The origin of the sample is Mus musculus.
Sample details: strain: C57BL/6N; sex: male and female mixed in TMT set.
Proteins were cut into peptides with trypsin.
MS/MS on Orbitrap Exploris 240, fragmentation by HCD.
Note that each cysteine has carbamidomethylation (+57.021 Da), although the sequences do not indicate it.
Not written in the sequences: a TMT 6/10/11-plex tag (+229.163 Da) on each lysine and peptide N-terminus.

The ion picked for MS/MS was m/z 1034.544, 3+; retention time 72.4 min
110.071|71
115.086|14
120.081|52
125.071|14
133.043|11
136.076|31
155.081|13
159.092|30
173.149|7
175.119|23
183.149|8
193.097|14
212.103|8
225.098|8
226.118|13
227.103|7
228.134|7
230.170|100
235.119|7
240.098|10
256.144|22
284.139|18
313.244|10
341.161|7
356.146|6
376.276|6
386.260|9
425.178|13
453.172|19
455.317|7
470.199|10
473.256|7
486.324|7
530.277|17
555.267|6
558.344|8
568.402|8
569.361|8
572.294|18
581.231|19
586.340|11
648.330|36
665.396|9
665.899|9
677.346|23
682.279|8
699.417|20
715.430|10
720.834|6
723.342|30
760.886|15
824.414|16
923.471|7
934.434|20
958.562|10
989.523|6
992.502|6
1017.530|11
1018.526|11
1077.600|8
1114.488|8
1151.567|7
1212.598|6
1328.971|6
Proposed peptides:
1. GEGILCGTPEEVWDCIKPVASGLR [good, 90%]
Modified residues: only the fixed ones
Elemental formula: C130[13C]8H223N33[15N]2O41S2
Intensity explained: 26%
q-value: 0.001
From protein: StAR-related lipid transfer protein 5 (Stard5, Q9EPQ7)
Protein positions: 53-76
Taxon: Mus musculus
Neutral mass: 3100.610 Da
Order not shown by the fragments: G1-G3, C6-T8, P9-D14, C15-L23
Identified fragments: Imm-C(cam) 133.043, Imm-W 159.092, y1 175.119, intact tag 230.170, b3 473.256, a4 558.344, b4 586.340, y10++ 665.396, y10++ M+1 665.899, b5 699.417, a8 989.523, b8 1017.530, b8 M+1 1018.526